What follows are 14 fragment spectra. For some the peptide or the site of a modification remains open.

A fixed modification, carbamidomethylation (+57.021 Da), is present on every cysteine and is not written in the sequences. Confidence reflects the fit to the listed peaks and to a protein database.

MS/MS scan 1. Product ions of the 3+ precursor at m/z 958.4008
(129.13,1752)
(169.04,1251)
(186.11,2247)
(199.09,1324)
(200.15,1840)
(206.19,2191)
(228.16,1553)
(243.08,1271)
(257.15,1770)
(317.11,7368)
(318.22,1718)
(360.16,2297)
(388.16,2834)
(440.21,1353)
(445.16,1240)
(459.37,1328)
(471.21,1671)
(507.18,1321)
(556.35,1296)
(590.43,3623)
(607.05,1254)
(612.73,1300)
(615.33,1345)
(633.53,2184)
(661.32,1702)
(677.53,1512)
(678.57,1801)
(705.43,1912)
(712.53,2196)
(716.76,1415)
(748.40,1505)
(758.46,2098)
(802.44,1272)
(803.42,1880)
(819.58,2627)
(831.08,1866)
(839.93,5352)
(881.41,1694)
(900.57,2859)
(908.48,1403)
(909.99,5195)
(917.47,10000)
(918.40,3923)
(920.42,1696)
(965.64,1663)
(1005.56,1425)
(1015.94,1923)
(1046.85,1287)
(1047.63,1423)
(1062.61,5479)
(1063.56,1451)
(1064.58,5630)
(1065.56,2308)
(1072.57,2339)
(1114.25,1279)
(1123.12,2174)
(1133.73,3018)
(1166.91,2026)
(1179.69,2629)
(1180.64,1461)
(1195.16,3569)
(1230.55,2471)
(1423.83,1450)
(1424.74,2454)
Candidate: no reliable match

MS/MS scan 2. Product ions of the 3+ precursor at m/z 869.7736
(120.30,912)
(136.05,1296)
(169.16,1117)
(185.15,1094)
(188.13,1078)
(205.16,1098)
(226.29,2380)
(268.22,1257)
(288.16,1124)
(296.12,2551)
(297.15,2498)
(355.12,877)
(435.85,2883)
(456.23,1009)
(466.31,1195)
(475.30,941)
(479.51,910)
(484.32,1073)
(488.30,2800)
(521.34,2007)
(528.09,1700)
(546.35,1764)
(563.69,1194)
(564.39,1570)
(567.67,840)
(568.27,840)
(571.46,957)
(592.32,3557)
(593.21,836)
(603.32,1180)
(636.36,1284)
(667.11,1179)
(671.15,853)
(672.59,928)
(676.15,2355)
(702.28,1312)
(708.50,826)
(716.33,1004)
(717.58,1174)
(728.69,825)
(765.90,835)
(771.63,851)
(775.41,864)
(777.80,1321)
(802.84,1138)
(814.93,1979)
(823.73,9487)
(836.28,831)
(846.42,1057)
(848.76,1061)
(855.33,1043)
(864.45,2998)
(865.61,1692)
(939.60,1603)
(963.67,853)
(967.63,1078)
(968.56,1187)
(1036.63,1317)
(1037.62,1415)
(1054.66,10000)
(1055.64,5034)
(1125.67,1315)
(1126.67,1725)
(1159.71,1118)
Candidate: none found

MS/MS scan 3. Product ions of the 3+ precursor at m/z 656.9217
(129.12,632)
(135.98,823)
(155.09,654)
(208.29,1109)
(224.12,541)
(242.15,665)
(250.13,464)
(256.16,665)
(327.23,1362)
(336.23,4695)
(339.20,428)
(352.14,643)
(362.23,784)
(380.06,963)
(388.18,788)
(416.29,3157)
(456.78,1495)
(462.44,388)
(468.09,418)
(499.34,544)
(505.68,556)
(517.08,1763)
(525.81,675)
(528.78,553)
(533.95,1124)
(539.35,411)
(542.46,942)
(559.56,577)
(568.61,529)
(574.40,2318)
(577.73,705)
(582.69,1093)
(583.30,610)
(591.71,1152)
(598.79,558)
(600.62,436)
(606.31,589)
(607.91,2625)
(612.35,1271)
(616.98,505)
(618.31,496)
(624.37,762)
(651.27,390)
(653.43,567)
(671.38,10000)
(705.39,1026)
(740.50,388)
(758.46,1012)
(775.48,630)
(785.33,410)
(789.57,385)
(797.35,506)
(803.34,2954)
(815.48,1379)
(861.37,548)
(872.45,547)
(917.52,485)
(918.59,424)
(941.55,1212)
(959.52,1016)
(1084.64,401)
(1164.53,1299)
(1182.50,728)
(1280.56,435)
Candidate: SGDRS(+79.97)GYSS(+79.97)PGSPGTPGSR
ID confidence: 40%
Could also be: SGDRS(+79.97)GYS(+79.97)SPGSPGTPGSR, 25%; S(+79.97)GDRSGYSS(+79.97)PGSPGTPGSR, 15%; S(+79.97)GDRSGYS(+79.97)SPGSPGTPGSR, 10%
The fragments leave the site open.
Peak assignments under the best match:
mz,ion
135.98,Imm-Y
242.15,b3-H2O
336.23,y7++
380.06,y8++
416.29,y4 or b4
456.78,y10++
499.34,y5-H2O
528.78,b10-H3PO4++
574.40,y6
577.73,b10++
583.30,b5
606.31,b11++
612.35,a6
653.43,y7-H2O
671.38,y7
705.39,b7-H3PO4
740.50,y8-H2O
758.46,y8
785.33,b7-H2O
803.34,b7
815.48,y9
872.45,b8-H2O
941.55,y18++

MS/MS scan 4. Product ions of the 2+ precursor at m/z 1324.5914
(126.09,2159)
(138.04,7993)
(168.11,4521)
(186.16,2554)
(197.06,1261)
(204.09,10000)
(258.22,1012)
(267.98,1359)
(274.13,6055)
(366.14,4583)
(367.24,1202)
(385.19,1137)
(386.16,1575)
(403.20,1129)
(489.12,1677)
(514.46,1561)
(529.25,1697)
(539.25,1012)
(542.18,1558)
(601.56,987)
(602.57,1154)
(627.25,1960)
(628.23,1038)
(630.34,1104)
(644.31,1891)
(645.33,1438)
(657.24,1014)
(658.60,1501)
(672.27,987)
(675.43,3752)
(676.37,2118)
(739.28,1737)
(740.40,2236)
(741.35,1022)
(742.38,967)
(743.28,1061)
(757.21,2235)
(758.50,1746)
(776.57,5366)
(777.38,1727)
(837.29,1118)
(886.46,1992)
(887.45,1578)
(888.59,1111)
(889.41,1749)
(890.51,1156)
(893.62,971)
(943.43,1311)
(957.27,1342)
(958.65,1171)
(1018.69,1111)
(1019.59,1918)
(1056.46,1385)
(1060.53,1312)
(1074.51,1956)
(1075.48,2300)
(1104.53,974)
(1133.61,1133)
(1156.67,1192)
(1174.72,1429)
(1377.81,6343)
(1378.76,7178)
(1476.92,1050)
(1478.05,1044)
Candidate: S(+79.97)ESNEDLFGLVPFDEITGSQQQK
ID confidence: 55%
Could also be: SES(+79.97)NEDLFGLVPFDEITGSQQQK, 40%
The fragments leave the site open.
Peak assignments under the best match:
mz,ion
258.22,y2-NH3
366.14,b3-H2O
367.24,b3-H2O iso1
385.19,y3-H2O
403.20,y3
529.25,b5-H3PO4
627.25,b5
628.23,b5 iso1
644.31,b6-H3PO4
675.43,y6
676.37,y6 iso1
739.28,y13++
757.21,b7-H3PO4
758.50,y7-H2O
776.57,y7
777.38,y7 iso1
837.29,b7-H2O
889.41,y8
890.51,y8 iso1
1018.69,y9
1074.51,b10-H3PO4
1133.61,y10
1377.81,y12
1476.92,y13
1478.05,y13 iso1

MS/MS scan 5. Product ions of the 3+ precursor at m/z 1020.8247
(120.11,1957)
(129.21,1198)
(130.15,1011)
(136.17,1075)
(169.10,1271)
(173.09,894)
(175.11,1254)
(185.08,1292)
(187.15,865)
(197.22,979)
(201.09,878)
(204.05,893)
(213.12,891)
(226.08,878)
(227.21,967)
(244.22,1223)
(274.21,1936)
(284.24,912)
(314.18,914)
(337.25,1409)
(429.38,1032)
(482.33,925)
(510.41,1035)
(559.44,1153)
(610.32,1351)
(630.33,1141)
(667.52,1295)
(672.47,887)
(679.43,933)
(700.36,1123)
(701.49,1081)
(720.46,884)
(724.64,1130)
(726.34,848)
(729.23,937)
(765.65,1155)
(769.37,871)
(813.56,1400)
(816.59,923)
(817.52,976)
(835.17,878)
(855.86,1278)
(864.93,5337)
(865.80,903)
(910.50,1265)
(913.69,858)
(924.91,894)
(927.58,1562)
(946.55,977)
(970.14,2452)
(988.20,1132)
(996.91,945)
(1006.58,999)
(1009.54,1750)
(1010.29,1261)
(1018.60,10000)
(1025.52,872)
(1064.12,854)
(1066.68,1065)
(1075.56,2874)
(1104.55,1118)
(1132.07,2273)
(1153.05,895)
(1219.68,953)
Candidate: GELS(+79.97)PSFLNPPLPPSIDDRDLSTEEVR
ID confidence: 90%
Could also be: GELSPS(+79.97)FLNPPLPPSIDDRDLSTEEVR, 10%
The fragments leave the site open.
Peak assignments under the best match:
mz,ion
120.11,Imm-F
169.10,b2-H2O
175.11,y1
187.15,b2
274.21,y2
610.32,y10++ or b11++
700.36,b7-H3PO4
720.46,y6
813.56,b8-H3PO4
816.59,y14++
864.93,y15++
927.58,b9-H3PO4
970.14,y17++ or b18-H2O++
988.20,p-H3PO4+++
1018.60,y18++
1025.52,b9
1075.56,y19++
1104.55,y9
1132.07,y20++
1219.68,y10 or b11

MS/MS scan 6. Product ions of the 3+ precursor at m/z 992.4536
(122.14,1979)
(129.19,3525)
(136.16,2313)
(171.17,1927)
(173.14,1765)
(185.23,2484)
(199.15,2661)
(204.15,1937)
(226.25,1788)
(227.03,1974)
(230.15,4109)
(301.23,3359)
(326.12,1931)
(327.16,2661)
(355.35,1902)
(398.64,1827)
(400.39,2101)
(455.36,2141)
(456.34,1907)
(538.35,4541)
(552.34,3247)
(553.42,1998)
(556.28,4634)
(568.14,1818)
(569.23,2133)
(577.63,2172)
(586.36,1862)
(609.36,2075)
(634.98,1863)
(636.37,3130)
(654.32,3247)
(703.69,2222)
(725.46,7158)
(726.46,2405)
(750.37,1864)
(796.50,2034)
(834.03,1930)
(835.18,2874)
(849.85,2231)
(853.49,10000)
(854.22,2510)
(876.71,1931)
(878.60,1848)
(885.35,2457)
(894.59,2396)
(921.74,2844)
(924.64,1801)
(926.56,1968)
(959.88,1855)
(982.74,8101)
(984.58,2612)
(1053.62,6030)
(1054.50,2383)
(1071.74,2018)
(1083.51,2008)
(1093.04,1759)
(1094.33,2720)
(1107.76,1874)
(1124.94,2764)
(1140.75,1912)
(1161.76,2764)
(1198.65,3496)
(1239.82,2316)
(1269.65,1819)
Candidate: TGS(+79.97)VQTPPDLESSEEVDAAEGAPEVVGPK
ID confidence: 65%
Could also be: T(+79.97)GSVQTPPDLESSEEVDAAEGAPEVVGPK, 15%; TGSVQT(+79.97)PPDLESSEEVDAAEGAPEVVGPK, 10%
The fragments leave the site open.
Peak assignments under the best match:
mz,ion
129.19,y1-H2O
226.25,y2-H2O
301.23,y3
326.12,b3
400.39,y4
455.36,b5-H3PO4
556.28,b6-H3PO4
636.37,b6-H2O
654.32,b6
725.46,y7
726.46,y7 iso1
750.37,b8-H3PO4
796.50,y8
853.49,y9
926.56,b17++
959.88,p-H3PO4+++
982.74,y10
1053.62,y11
1054.50,y11 iso1
1161.76,y23++
1239.82,b25-H3PO4++ or y13

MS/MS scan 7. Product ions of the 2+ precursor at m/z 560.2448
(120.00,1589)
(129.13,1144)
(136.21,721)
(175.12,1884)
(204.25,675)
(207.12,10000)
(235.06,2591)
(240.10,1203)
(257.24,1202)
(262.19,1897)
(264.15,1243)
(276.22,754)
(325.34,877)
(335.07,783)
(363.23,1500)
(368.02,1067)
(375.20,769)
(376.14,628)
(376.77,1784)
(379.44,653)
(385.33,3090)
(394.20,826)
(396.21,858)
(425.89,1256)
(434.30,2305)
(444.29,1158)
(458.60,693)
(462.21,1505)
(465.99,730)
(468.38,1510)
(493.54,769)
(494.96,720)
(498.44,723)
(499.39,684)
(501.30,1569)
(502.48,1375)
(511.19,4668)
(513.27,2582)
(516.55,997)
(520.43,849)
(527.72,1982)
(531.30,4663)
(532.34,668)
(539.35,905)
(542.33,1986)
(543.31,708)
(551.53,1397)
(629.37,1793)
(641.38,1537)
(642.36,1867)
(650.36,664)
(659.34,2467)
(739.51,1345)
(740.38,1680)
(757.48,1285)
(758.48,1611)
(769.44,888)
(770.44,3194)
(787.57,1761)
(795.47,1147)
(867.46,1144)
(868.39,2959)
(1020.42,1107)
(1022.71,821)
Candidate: SFQQSS(+79.97)LSR
ID confidence: 80%
Could also be: SFQQS(+79.97)SLSR, 15%
The fragments leave the site open.
Peak assignments under the best match:
mz,ion
120.00,Imm-F
175.12,y1
207.12,a2
235.06,b2
262.19,y2
335.07,a3
363.23,b3
375.20,y3
379.44,y6++
444.29,y4-H3PO4
511.19,p-H3PO4++
531.30,y5-H3PO4
532.34,y5-H3PO4 iso1
542.33,y4
543.31,y4 iso1
551.53,p-H2O++
629.37,y5
659.34,y6-H3PO4
740.38,y6-NH3
757.48,y6
787.57,y7-H3PO4
867.46,y7-H2O
868.39,y7-NH3

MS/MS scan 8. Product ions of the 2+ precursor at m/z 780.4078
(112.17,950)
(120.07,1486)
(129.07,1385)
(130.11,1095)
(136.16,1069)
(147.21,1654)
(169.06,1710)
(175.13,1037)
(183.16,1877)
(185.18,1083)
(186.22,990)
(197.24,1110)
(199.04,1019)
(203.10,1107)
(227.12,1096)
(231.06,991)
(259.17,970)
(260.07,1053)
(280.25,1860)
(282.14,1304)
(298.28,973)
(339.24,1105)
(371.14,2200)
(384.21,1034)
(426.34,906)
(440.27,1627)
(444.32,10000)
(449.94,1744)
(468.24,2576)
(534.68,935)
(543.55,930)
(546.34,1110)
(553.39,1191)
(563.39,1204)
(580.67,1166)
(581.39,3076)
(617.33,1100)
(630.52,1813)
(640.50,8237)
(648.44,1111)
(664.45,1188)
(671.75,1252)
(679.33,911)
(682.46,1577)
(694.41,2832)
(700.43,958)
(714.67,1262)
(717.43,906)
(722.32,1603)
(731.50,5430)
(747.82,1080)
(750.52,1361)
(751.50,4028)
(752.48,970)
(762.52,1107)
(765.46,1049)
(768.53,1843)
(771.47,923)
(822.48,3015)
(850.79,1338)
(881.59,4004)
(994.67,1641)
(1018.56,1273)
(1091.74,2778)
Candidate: SDVS(+79.97)PIIQPVPSIK
ID confidence: 99%
Could also be: none
Peak assignments:
mz,ion
129.07,y1-H2O
147.21,y1
175.13,a2
185.18,b2-H2O
203.10,b2
371.14,b4-H3PO4
426.34,y4-H2O
444.32,y4
468.24,b5-H3PO4
543.55,y5
581.39,b6-H3PO4
640.50,y6
679.33,b6
694.41,b7-H3PO4
731.50,p-H3PO4++
750.52,y7-H2O
751.50,y7-NH3
752.48,y7-NH3 iso1
768.53,y7
771.47,p-H2O++
822.48,b8-H3PO4
881.59,y8
994.67,y9
1018.56,b10-H3PO4
1091.74,y10

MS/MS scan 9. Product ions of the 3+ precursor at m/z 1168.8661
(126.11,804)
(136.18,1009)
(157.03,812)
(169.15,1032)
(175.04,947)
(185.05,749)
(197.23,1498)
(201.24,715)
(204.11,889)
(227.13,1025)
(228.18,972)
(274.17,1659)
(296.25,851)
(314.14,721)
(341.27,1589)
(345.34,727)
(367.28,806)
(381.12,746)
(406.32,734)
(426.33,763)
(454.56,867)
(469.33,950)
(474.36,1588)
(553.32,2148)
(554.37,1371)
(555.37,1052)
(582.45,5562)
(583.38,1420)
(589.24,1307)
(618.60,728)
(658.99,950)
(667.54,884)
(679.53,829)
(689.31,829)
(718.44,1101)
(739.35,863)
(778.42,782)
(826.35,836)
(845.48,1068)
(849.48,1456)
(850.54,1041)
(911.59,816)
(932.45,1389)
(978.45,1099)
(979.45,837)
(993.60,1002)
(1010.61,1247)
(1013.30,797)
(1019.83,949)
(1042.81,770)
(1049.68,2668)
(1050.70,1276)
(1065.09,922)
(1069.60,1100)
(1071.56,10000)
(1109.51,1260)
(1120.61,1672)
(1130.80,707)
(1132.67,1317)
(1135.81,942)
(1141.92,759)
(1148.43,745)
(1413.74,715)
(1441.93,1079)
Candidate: unknown

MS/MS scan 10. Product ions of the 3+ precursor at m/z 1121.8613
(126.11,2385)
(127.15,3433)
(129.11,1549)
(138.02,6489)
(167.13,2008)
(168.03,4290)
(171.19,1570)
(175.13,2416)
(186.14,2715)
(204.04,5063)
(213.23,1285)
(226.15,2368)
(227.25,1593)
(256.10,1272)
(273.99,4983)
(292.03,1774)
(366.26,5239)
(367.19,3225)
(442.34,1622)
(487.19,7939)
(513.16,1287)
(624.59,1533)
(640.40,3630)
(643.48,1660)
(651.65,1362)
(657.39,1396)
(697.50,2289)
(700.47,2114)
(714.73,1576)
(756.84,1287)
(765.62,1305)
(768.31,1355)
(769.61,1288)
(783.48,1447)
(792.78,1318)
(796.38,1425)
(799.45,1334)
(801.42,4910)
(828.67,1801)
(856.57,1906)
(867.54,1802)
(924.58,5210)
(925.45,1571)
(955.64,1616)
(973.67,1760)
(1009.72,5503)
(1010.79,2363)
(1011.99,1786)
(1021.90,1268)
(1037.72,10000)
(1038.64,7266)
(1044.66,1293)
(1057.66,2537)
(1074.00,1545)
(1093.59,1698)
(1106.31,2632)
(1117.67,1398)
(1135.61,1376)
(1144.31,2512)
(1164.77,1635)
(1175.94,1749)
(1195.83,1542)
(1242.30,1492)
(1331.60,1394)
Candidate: RVVLGDGVQLPPGDYSTT(+79.97)PGGTLFSTT(+79.97)PGGTR
ID confidence: 25%
Could also be: RVVLGDGVQLPPGDYS(+79.97)TTPGGTLFSTT(+79.97)PGGTR, 20%; RVVLGDGVQLPPGDYSTT(+79.97)PGGTLFS(+79.97)TTPGGTR, 10%; RVVLGDGVQLPPGDYST(+79.97)TPGGTLFSTT(+79.97)PGGTR, 5%
The fragments leave the site open.
Peak assignments under the best match:
mz,ion
129.11,a1
167.13,y3++
175.13,y1
256.10,b2
487.19,y5
640.40,b6
697.50,b7
796.38,b8 or y15-H2O++
924.58,b9
925.45,b9 iso1
1037.72,b10
1074.00,b21++
1117.67,b11-NH3
1331.60,y13

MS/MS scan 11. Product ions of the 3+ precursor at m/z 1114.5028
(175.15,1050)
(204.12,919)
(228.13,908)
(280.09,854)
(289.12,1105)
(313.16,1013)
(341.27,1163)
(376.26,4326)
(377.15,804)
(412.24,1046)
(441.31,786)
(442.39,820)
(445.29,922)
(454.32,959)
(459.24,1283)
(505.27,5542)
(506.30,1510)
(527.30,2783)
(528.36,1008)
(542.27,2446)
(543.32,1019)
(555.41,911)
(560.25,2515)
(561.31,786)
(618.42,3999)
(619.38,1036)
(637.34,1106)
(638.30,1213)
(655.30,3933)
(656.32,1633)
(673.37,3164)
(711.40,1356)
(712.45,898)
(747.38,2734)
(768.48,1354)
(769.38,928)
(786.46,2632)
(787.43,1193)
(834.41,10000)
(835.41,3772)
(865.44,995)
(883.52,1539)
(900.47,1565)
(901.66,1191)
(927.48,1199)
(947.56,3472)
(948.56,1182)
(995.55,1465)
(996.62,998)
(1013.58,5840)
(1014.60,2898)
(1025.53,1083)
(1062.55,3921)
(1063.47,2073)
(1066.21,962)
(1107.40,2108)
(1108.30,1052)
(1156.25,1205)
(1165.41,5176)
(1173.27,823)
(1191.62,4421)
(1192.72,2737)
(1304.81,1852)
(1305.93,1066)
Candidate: DSQQTLINIPS(+79.97)LNDSDSEIEDISEIESNR
ID confidence: 65%
Could also be: DSQQTLINIPSLNDS(+79.97)DSEIEDISEIESNR, 15%; DSQQTLINIPSLNDSDS(+79.97)EIEDISEIESNR, 15%
The fragments leave the site open.
Peak assignments under the best match:
mz,ion
175.15,y1
289.12,y2
313.16,b3-H2O
376.26,y3
377.15,y3 iso1
441.31,b4-H2O
459.24,b4
505.27,y4
506.30,y4 iso1
542.27,b5-H2O
543.32,b5-H2O iso1
560.25,b5
561.31,b5 iso1
618.42,y5
619.38,y5 iso1
655.30,b6-H2O
673.37,b6
747.38,y6
768.48,b7-H2O
786.46,b7
787.43,b7 iso1
834.41,y7
835.41,y7 iso1
883.52,b8-NH3
900.47,b8
947.56,y8
948.56,y8 iso1
995.55,b9-H2O
996.62,b9-H2O iso1
1013.58,b9
1014.60,b9 iso1
1062.55,y9
1063.47,y9 iso1
1165.41,y20++
1191.62,y10
1192.72,y10 iso1
1304.81,y11
1305.93,y11 iso1

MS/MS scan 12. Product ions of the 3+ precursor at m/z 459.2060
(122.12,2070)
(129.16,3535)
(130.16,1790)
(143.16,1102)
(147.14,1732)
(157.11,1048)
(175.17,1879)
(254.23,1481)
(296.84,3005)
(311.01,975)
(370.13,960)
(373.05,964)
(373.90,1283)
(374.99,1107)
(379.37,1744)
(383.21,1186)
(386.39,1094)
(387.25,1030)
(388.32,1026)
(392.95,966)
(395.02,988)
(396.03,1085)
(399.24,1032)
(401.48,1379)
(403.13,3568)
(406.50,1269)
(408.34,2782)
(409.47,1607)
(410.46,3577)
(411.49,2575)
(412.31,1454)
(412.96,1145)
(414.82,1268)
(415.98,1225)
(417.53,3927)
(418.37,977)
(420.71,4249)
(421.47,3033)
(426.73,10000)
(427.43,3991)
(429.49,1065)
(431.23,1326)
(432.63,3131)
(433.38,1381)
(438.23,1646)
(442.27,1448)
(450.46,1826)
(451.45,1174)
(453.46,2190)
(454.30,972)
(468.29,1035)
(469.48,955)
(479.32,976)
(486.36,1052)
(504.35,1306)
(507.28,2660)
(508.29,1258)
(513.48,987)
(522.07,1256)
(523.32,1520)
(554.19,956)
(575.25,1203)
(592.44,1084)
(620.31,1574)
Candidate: not identified

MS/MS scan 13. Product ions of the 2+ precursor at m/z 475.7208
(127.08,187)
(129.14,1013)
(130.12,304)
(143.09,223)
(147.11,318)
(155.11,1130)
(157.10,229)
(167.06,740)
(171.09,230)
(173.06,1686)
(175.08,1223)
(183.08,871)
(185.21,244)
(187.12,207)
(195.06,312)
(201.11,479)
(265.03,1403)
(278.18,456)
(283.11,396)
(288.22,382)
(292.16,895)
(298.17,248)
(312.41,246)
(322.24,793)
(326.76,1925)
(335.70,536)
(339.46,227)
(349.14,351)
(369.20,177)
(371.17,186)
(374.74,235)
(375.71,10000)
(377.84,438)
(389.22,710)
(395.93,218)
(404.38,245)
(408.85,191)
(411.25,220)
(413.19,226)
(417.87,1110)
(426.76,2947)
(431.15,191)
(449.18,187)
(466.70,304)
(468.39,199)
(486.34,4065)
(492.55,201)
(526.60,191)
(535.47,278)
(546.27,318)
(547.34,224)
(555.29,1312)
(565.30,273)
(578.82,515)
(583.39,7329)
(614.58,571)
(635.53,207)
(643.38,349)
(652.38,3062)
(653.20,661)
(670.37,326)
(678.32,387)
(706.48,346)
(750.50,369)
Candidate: EAPS(+79.97)PTLR
ID confidence: 99%
Could also be: none
Peak assignments:
mz,ion
157.10,y1-H2O
173.06,a2
175.08,y1
183.08,b2-H2O
201.11,b2
288.22,y2
298.17,b3
326.76,y6-H3PO4++
375.71,y6++
389.22,y3
426.76,p-H3PO4++
486.34,y4
555.29,y5-H3PO4
565.30,b6-H3PO4
652.38,y6-H3PO4
678.32,b7-H3PO4

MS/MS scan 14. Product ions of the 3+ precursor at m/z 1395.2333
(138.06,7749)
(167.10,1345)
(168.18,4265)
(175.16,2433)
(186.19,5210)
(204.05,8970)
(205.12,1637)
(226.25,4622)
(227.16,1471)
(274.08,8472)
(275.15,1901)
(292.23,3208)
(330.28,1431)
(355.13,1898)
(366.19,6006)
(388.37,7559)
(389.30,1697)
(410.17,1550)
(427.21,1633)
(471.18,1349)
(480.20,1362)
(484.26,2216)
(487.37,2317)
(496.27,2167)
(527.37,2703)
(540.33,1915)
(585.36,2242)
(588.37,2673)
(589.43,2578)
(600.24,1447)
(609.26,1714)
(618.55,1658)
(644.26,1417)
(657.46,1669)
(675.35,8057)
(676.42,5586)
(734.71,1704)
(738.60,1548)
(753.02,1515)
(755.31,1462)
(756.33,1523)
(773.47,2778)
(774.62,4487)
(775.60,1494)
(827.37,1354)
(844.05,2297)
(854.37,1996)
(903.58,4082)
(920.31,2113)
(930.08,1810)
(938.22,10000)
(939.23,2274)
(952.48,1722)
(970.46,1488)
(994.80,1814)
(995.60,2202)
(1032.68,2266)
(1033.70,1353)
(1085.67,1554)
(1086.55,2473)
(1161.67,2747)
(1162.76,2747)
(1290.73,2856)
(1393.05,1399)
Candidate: ENDSS(+79.97)EEVDVFQGSS(+79.97)PVDDIPQEETEEEEVSTVNVR
ID confidence: 50%
Could also be: ENDS(+79.97)SEEVDVFQGSS(+79.97)PVDDIPQEETEEEEVSTVNVR, 30%; ENDSS(+79.97)EEVDVFQGS(+79.97)SPVDDIPQEETEEEEVSTVNVR, 10%; ENDS(+79.97)SEEVDVFQGS(+79.97)SPVDDIPQEETEEEEVSTVNVR, 5%
The fragments leave the site open.
Peak assignments under the best match:
mz,ion
175.16,y1
226.25,b2-H2O
274.08,y2
388.37,y3
389.30,y3 iso1
487.37,y4
588.37,y5
644.26,b6-H3PO4
657.46,y6-H2O
675.35,y6
774.62,y7
775.60,y7 iso1
854.37,b7-NH3
903.58,y8
938.22,y16++
970.46,b8
994.80,y17++
1032.68,y9
1033.70,y9 iso1
1086.55,b10-H3PO4
1161.67,y10
1290.73,y11

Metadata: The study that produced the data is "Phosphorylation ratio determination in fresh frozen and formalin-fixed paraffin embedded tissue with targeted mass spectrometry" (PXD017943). Sample species: Homo sapiens. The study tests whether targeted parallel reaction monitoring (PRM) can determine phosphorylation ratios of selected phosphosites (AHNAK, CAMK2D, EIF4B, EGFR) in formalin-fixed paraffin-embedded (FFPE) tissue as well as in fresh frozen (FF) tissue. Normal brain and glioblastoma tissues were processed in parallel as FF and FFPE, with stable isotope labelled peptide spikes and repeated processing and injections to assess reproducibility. Mass spectrometer used: Orbitrap Fusion Lumos. MS2 resolution: low (0.5 m/z tolerance).